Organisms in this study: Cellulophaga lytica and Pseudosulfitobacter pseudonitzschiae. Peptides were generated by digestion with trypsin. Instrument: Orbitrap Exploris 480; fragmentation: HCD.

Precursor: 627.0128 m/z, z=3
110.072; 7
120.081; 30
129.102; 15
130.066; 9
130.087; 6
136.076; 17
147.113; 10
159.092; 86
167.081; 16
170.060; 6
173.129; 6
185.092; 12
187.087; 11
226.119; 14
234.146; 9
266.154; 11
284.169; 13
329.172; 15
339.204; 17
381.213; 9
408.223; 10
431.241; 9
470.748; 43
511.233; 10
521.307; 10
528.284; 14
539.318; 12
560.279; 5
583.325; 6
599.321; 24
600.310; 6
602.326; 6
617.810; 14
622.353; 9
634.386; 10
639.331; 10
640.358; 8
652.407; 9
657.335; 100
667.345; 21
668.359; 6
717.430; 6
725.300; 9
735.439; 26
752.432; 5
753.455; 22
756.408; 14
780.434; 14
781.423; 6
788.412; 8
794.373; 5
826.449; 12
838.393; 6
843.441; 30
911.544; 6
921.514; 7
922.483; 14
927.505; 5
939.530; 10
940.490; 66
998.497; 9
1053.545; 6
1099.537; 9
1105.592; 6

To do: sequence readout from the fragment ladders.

With a charge of 3+, the precursor at m/z 627.0128 amounts to 1878.017 Da as a neutral molecule.

y ladder as read from the C-terminus, with water plus a proton (19.018) as the base:
y1 147.113: +128.095 = K
y2 284.169: +137.056 = H
y3 431.241: +147.072 = F
y4 560.279: +129.038 = E
y5 657.335: +97.056 = P
y6 756.408: +99.073 = V
y7 843.441: +87.033 = S
y8 940.490: +97.049 = P
The last y ion falls 938.53 short of MH+, which corresponds to an open gap

b-ion series, N-terminus onward, starting at 1.007 (a proton):
b? 339.204: +338.197 = an open gap
b? 539.318: +200.114 = a gap that fits L/I + S, or T + V (order open)
b? 652.407: +113.089 = L/I
b? 753.455: +101.048 = T
b? 939.530: +186.075 = W

Sequence with mass gaps: [338.197 Da][200.114 Da]LTWPSVPEFHK. Read L as L or I.

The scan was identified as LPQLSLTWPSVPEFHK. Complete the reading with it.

338.197 = LPQ (calculated 338.195)
200.114 = LS (calculated 200.116)
Calculated mass 1878.004 Da; observed 1878.017 Da.

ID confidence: 98%
Matched peaks:
147.113 → y1
284.169 → y2
431.241 → y3
560.279 → y4
657.335 → y5
329.172 → y5^2
756.408 → y6
843.441 → y7
940.490 → y8
470.748 → y8^2
339.204 → b3
539.318 → b5
652.407 → b6
753.455 → b7
939.530 → b8
129.102 → y1-H2O
130.087 → y1-NH3
639.331 → y5-H2O
922.483 → y8-H2O
521.307 → b5-H2O
634.386 → b6-H2O
735.439 → b7-H2O
921.514 → b8-H2O
1105.592 → b10-H2O
167.081 → internal PS-H2O
185.092 → internal PS
226.119 → internal PQ
511.233 → internal PEFH
110.072 → imm. H
120.081 → imm. F
159.092 → imm. W
Further peaks fit a co-eluting peptide: KLDFYITGDNLAFFSK (3+, m/z 626.99): y2 234.146, y3 381.213, y4 528.284, y5 599.321, b5 667.345, b6 780.434, y7 826.449, y9 998.497, y10 1099.537